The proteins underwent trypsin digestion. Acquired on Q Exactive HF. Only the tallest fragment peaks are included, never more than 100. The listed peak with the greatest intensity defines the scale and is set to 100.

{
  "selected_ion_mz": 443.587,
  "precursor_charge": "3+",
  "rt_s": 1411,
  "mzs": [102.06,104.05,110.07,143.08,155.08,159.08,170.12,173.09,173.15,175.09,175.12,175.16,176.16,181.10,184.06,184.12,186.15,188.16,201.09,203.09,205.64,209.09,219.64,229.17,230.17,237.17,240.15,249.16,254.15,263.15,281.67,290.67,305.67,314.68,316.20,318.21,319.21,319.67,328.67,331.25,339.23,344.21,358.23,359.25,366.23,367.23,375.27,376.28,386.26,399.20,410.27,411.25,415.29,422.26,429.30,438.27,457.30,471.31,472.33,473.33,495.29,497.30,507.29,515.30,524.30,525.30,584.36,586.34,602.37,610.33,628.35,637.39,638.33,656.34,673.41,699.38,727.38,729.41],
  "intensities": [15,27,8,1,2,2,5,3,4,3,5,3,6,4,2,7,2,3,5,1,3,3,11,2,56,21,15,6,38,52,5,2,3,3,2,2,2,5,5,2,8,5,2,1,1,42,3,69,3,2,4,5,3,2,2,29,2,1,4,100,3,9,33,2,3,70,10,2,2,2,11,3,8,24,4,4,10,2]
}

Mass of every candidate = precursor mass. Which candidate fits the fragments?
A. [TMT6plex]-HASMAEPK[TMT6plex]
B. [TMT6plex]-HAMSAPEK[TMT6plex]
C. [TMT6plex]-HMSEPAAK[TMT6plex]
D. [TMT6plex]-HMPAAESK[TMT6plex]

Option A.

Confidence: very strong
Assignments: 102.06 (immonium E); 104.05 (immonium M); 110.07 (immonium H); 159.08 (int AS); 173.09 (int AE-CO); 175.09 (int MA-CO); 184.12 (b1²⁺); 201.09 (int AE); 203.09 (int MA); 219.64 (b2²⁺); 230.17 (tag ion); 237.17 (y2²⁺); 254.15 (b3-H2O²⁺); 263.15 (b3²⁺); 319.67 (b4-H2O²⁺); 328.67 (b4²⁺); 339.23 (a1); 359.25 (y1-NH3); 367.23 (b1); 376.28 (y1); 410.27 (a2); 438.27 (b2); 473.33 (y2); 497.30 (a3); 507.29 (b3-H2O); 525.30 (b3); 584.36 (y3-H2O); 602.37 (y3); 628.35 (a4); 638.33 (b4-H2O); 656.34 (b4); 673.41 (y4); 699.38 (a5); 727.38 (b5)